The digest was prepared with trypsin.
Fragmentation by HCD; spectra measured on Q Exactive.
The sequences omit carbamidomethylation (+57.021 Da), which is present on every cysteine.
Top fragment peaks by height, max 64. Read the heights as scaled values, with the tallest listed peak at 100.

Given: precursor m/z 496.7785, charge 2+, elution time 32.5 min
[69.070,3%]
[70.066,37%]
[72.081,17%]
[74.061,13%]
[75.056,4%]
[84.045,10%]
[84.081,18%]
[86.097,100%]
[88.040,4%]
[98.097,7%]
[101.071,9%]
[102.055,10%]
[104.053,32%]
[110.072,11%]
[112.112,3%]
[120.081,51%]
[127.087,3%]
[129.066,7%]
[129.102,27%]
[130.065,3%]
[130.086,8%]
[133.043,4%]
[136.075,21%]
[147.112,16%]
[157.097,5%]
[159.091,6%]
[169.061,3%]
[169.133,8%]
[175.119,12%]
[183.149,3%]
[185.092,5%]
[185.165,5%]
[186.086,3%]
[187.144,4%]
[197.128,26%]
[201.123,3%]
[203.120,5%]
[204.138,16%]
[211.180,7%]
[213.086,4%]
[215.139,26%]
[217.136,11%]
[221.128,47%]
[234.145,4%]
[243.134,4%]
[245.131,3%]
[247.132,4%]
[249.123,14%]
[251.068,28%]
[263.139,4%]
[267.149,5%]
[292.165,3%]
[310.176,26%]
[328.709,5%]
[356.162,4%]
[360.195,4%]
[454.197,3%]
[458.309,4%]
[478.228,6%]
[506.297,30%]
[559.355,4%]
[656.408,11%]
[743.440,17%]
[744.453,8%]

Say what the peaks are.
* 147.112 = y1 +K
* 310.176 = y2 +Y
* 506.297 = y4 +PV
* 243.134 = b2 +EI
* 129.102 = y1-H2O
* 130.086 = y1-NH3
* 292.165 = y2-H2O
* 356.162 = b3-H2O
* 102.055 = a1
* 215.139 = a2
* 169.133 = internal-PV-CO
* 197.128 = internal-PV
* 217.136 = internal-IM-CO
* 245.131 = internal-IM
* 263.139 = internal-VY
* 70.066 = imm(P)
* 72.081 = imm(V)
* 84.045 = imm(E-H2O)
* 84.081 = imm(K-NH3)
* 86.097 = imm(L/I)
* 104.053 = imm(M)
* 136.075 = imm(Y)

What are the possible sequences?
EIMIPVYK
Confidence: probable, 85%
Close rivals: another sequence or form, unlikely, 15%

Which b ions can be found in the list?
b2.

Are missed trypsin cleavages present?
No.